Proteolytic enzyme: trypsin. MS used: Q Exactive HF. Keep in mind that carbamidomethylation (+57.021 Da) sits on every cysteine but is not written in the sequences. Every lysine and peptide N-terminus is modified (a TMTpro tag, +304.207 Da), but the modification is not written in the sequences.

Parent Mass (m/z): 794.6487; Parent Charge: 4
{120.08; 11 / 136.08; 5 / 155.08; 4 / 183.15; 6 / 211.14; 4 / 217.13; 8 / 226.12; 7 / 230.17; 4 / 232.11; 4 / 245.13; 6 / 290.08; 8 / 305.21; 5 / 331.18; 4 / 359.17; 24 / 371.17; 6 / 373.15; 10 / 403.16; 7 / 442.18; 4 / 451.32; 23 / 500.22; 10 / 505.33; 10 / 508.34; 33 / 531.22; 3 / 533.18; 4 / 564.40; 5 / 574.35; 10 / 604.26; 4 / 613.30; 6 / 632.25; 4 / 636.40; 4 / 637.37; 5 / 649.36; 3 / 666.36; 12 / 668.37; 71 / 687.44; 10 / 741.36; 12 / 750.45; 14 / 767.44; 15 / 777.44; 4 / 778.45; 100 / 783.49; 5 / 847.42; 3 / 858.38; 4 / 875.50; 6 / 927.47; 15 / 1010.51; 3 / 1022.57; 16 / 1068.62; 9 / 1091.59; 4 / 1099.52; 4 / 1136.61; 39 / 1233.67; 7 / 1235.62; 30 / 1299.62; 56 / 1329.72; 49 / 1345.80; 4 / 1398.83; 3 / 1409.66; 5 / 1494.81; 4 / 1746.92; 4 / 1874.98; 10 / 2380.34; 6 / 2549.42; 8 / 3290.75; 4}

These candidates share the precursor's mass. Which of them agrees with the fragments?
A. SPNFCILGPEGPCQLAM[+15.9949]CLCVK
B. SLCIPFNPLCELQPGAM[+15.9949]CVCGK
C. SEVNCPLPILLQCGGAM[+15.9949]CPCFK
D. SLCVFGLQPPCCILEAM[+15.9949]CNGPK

(B)
Totals of matched b and y ions: 2 for A, 12 for B, 1 for C and 2 for D.

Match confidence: 0.98
Ions assigned:
120.08 → Imm-F
155.08 → internal PG
183.15 → internal IP-28
211.14 → internal IP
217.13 → internal PF-28
226.12 → internal QP
245.13 → internal PF
290.08 → internal CE
305.21 → cleaved tag
359.17 → internal PFN
371.17 → internal CIP
373.15 → internal PGAM[+15.9949]
403.16 → internal LCE
451.32 → y1
500.22 → internal PLCE
505.33 → b2
508.34 → y2
531.22 → internal CELQ
533.18 → internal PGAM[+15.9949]C
613.30 → internal PLCEL
632.25 → internal PGAM[+15.9949]CV
637.37 → a3
668.37 → y3
741.36 → internal PLCELQ
750.45 → a4
767.44 → y4
778.45 → b4
875.50 → b5
927.47 → y5
1010.51 → y6-64
1022.57 → b6
1136.61 → b7
1233.67 → b8
1235.62 → y9-64
1299.62 → y9
1329.72 → b9-17